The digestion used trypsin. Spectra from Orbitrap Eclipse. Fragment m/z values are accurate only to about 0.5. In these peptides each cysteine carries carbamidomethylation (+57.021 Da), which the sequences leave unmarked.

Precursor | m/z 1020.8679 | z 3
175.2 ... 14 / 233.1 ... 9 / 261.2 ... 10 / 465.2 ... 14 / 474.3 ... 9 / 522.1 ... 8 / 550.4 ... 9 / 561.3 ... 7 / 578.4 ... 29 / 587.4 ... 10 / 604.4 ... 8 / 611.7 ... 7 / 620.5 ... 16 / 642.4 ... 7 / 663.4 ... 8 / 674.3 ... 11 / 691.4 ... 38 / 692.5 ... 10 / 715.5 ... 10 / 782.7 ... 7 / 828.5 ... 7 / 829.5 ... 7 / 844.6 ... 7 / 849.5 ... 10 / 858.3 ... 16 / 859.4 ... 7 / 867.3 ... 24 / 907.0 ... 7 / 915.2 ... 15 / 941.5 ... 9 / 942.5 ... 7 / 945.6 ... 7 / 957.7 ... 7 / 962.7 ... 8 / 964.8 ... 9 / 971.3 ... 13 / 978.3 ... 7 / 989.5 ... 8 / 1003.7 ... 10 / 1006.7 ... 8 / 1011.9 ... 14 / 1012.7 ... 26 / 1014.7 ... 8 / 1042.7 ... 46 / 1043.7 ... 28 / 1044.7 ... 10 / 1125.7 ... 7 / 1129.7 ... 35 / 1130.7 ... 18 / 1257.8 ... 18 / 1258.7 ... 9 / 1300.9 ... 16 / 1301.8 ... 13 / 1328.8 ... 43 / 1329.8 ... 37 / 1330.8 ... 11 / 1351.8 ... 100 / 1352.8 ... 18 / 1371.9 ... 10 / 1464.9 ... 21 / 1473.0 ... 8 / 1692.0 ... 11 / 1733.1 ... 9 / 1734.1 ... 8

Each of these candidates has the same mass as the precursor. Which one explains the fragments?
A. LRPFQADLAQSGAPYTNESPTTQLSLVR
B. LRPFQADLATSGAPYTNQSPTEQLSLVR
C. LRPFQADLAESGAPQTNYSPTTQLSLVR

Which one? B, LRPFQADLATSGAPYTNQSPTEQLSLVR. Compare the matched b and y ions: 10 for A, 19 for B and 9 for C.

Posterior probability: 0.99
Explained peaks: 175.2 is y1, 474.3 is y4, 522.1 is y9(2+), 587.4 is y5, 642.4 is b5, 715.5 is y6, 828.5 is b7, 844.6 is y7, 858.3 is y15-H2O(2+), 867.3 is y15(2+), 941.5 is b8, 945.6 is y8, 957.7 is b18-H2O(2+), 1012.7 is b9, 1042.7 is y9, 1043.7 is y9 M+1, 1129.7 is y10, 1130.7 is y10 M+1, 1257.8 is y11 or b12, 1300.9 is a13, 1328.8 is b13, 1329.8 is b13 M+1, 1371.9 is y12, 1473.0 is y13, 1733.1 is y15, 1734.1 is y15 M+1